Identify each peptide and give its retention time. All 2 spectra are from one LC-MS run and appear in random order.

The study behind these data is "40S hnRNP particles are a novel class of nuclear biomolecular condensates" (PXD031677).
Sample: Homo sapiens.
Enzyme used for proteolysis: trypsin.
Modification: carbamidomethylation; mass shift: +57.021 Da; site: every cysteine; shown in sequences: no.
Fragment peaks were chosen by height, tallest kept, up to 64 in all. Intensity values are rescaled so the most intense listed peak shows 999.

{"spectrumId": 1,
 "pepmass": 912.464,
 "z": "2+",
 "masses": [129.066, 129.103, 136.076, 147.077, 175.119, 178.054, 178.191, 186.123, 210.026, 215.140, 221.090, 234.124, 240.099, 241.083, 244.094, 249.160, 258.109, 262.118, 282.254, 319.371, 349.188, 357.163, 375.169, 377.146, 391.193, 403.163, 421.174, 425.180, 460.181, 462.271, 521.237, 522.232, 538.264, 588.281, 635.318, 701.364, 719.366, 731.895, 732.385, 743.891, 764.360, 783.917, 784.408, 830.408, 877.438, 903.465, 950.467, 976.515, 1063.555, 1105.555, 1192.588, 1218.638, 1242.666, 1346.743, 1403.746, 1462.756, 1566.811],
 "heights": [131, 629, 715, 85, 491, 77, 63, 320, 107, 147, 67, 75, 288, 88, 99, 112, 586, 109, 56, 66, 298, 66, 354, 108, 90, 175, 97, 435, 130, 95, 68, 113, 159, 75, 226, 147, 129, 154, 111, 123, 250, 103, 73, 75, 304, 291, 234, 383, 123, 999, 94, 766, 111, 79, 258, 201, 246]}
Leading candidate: EQYGKIEVIEIMTDR
P(correct): 0.99
Also possible: none
Peak identities: 136.076 = immonium Y | 175.119 = y1 | 186.123 = internal GK | 221.090 = internal YG | 240.099 = b2-H2O | 241.083 = b2-NH3 | 258.109 = b2 | 349.188 = internal YGK | 391.193 = y3 | 403.163 = b3-H2O | 421.174 = b3 | 460.181 = b4-H2O | 462.271 = internal YGKI | 522.232 = y4 | 588.281 = b5-H2O | 635.318 = y5 | 701.364 = b6-H2O | 719.366 = b6 | 764.360 = y6 | 783.917 = y13++ | 830.408 = b7-H2O | 877.438 = y7 | 903.465 = p-H2O++ | 976.515 = y8 | 1105.555 = y9 | 1218.638 = y10 | 1346.743 = y11 | 1403.746 = y12 | 1566.811 = y13
Recorded at 42.9 min

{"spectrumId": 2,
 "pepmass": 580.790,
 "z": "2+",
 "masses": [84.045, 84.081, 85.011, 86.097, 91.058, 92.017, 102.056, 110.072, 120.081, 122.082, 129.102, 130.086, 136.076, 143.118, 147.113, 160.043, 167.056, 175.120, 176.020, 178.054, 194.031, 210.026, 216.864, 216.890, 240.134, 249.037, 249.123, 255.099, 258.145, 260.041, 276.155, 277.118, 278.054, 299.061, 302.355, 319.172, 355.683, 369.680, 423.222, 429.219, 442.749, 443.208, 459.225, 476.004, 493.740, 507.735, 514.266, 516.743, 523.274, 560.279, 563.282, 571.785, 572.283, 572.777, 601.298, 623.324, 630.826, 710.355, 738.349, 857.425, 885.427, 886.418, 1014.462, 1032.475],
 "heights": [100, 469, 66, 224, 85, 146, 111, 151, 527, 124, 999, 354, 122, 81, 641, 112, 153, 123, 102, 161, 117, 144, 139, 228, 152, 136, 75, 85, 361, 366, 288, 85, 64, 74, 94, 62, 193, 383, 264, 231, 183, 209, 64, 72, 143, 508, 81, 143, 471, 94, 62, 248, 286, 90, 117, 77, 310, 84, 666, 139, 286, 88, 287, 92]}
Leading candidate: DSLREHFEK
P(correct): 0.98
Also possible: none
Peak identities: 84.045 = immonium E-H2O | 84.081 = immonium K-NH3 | 86.097 = immonium L/I | 102.056 = immonium E | 110.072 = immonium H | 120.081 = immonium F | 129.102 = y1-H2O | 130.086 = y1-NH3 | 147.113 = y1 | 249.123 = internal FE-CO | 258.145 = y2-H2O | 276.155 = y2 | 277.118 = internal FE | 369.680 = b6++ | 423.222 = y3 | 443.208 = b7++ | 507.735 = b8++ | 514.266 = y8-H2O++ | 523.274 = y8++ | 560.279 = y4 | 571.785 = p-H2O++ | 572.283 = p-NH3++ | 601.298 = b5 | 710.355 = a6 | 738.349 = b6 | 857.425 = a7 | 885.427 = b7 | 1014.462 = b8
Recorded at 17.6 min